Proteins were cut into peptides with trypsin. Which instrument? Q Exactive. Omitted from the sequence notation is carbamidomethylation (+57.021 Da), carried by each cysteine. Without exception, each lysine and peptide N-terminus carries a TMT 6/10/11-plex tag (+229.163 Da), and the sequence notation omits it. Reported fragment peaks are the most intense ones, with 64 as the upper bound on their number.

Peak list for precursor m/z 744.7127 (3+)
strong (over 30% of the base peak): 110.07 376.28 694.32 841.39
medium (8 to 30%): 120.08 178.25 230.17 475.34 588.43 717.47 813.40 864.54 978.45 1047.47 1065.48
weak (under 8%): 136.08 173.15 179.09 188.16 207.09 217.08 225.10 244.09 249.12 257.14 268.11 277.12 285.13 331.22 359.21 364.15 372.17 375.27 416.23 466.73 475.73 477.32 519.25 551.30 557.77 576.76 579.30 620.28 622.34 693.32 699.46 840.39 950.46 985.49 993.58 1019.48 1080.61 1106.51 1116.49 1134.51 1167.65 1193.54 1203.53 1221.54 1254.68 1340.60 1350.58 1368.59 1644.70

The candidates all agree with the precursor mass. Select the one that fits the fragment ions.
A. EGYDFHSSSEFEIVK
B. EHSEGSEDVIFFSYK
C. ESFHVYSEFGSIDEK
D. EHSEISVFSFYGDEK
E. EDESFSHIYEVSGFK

Answer: A (EGYDFHSSSEFEIVK). A count of matched b and y ions gives 20 for A, 2 for B, 2 for C, 2 for D and 2 for E.

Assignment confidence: firm
Fragment annotation:
110.07  H immonium
120.08  F immonium
136.08  Y immonium
207.09  internal-HS-H2O
217.08  internal-SE
225.10  internal-HS
230.17  tag ion
249.12  internal-EF-CO
257.14  internal-FH-CO
277.12  internal-EF
285.13  internal-FH
331.22  a1
359.21  b1
364.15  internal-SEF
372.17  internal-FHS
376.28  y1
416.23  b2
475.34  y2
519.25  internal-EFEI
551.30  a3
576.76  b8++
579.30  b3
588.43  y3
620.28  b9++
694.32  b4
699.46  y4-H2O
717.47  y4
813.40  a5
841.39  b5
864.54  y5
950.46  a6
978.45  b6
993.58  y6
1047.47  b7-H2O
1065.48  b7
1080.61  y7
1134.51  b8-H2O
1167.65  y8
1221.54  b9-H2O
1254.68  y9
1340.60  a10
1350.58  b10-H2O
1368.59  b10
1644.70  b12